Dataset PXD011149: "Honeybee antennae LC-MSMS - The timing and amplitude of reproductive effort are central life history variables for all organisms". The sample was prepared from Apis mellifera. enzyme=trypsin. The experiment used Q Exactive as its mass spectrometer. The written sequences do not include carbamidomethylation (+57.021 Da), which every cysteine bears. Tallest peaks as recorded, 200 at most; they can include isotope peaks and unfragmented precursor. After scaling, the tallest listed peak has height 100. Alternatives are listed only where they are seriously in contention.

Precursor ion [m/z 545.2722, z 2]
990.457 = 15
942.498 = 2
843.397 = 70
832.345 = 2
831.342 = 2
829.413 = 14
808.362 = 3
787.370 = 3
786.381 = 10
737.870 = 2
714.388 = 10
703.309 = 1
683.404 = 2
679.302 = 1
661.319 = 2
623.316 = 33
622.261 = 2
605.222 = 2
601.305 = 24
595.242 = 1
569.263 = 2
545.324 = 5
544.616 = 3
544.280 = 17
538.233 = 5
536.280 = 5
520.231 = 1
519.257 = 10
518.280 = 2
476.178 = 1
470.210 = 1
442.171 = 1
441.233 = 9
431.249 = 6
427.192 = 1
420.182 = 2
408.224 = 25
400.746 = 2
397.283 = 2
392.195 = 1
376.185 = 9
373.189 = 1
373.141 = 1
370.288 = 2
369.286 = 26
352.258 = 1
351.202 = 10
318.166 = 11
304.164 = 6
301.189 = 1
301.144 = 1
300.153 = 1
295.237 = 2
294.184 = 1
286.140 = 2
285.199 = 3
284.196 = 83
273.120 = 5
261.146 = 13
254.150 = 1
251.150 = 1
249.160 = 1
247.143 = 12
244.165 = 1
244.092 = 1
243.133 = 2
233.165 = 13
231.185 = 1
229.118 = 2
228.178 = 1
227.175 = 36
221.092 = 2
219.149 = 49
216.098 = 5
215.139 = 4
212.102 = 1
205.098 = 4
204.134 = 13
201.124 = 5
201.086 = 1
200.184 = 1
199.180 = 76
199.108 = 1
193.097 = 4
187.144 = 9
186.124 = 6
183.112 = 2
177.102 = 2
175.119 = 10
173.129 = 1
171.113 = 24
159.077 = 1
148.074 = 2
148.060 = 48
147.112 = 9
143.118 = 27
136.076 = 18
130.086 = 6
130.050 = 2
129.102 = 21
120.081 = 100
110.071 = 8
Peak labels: y(1) 147.112; y(2) 204.134; y(3) 351.202; y(4) 408.224; y(5) 536.280; y(6) 623.316; y(7) 786.381; y(8) 843.397; y(9) 990.457; b(2) 247.143; b(3) 304.164; y(1)-H2O 129.102; y(1)-NH3 130.086; y(2)-H2O 186.124; y(5)-NH3 519.257; a(2) 219.149; int. SQG 273.120; immonium F 120.081; immonium Y 136.076
Plausible peptides:
#1 VFGYSQGFGK (prob. 99%)
Modified residues: none | Backbone bonds with an ion: 9 of 9 | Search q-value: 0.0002 | Species: Apis mellifera | Measured neutral mass: 1088.530 Da